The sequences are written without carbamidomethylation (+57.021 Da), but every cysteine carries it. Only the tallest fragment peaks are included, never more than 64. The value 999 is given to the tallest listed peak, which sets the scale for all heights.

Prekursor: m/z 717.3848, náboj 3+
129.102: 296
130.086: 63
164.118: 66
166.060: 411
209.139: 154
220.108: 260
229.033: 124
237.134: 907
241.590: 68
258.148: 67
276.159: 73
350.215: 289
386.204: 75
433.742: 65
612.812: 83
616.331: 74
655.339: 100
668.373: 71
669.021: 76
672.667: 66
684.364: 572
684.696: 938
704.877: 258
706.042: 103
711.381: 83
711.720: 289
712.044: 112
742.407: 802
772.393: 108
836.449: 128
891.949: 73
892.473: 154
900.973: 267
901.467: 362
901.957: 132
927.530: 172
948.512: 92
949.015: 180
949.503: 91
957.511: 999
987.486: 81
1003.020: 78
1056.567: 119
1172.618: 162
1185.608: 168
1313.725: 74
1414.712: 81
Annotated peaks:
| m/z | ion |
|---|---|
| 276.159 | y2 +EK |
| 742.407 | y6 |
| 927.530 | y8 +GK |
| 1056.567 | y9 +E |
| 1185.608 | y10 +E |
| 1313.725 | y11 +K |
| 772.393 | y13²⁺ +ET |
| 836.449 | y14²⁺ +K |
| 900.973 | y15²⁺ +E |
| 957.511 | y16²⁺ +L |
| 684.364 | y17³⁺ +H |
| 237.134 | b2 +VH |
| 350.215 | b3 +L |
| 704.877 | b12²⁺ |
| 129.102 | y1-H2O |
| 130.086 | y1-NH3 |
| 258.148 | y2-H2O |
| 386.204 | y3-H2O |
| 891.949 | y15-H2O²⁺ |
| 892.473 | y15-NH3²⁺ |
| 949.015 | y16-NH3²⁺ |
| 948.512 | b8-NH3 |
| 209.139 | a2 |
| 711.381 | parent-H2O³⁺ |
| 711.720 | parent-NH3³⁺ |
| 684.696 | y17³⁺ 13C |
| 901.467 | y15²⁺ 13C |
Peptide call: VHLEKETKEEGKPLQQEK
Match confidence: secure
Precursor mass error: -2.5 ppm
Explained intensity: 77%
Cleavages seen: 11 of 17
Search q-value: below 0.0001
Protein match: Neurofilament medium polypeptide (NEFM, P07197)

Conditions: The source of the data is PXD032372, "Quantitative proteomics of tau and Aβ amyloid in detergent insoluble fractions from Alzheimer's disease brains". Derived from Homo sapiens. Recorded for this sample: material: frontal cortex; clinical group: Alzheimer's disease. The protease here was trypsin. Spectra were recorded on Orbitrap Eclipse using HCD fragmentation.